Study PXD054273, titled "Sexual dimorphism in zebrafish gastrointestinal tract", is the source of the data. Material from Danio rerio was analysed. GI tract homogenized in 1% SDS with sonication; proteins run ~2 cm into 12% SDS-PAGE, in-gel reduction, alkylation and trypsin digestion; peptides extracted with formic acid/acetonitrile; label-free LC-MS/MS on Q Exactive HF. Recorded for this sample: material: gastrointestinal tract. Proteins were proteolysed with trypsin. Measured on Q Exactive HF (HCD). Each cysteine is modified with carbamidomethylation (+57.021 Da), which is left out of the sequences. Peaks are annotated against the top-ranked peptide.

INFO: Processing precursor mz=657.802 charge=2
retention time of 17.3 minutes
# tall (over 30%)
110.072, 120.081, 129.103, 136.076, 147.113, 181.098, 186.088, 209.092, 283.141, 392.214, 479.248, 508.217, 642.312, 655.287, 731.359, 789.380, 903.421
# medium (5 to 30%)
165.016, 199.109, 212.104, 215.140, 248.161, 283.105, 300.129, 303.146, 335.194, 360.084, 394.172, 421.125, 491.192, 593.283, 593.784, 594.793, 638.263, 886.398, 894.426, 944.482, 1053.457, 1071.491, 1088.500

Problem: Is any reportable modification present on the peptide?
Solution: No.

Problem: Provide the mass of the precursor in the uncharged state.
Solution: Taking the proton mass 1.00728 off the m/z and then multiplying by 2 gives 1313.589 Da.

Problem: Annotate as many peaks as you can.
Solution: 147.113 = y(1) +K, 248.161 = y(2) +T, 335.194 = y(3) +S, 392.214 = y(4) +G, 479.248 = y(5) +S, 642.312 = y(6) +Y, 789.380 = y(7) +F, 903.421 = y(8) +N, 1088.500 = y(10) +GQ, 593.283 = y(11)++ +P, 129.103 = y(1)-H2O, 886.398 = y(8)-NH3, 209.092 = b(2)-H2O, 394.172 = b(4)-H2O, 508.217 = b(5)-H2O, 655.287 = b(6)-H2O, 199.109 = a(2), 186.088 = int. GQ, 283.141 = int. PGQ, 300.129 = int. GQN, 120.081 = imm. F, 136.076 = imm. Y, 593.784 = y(11)++ 13C

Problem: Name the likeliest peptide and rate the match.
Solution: EPGQNFYSGSTK
Confidence: 99%

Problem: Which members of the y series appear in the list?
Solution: y1, y2, y3, y4, y5, y6, y7, y8, y10 and y11.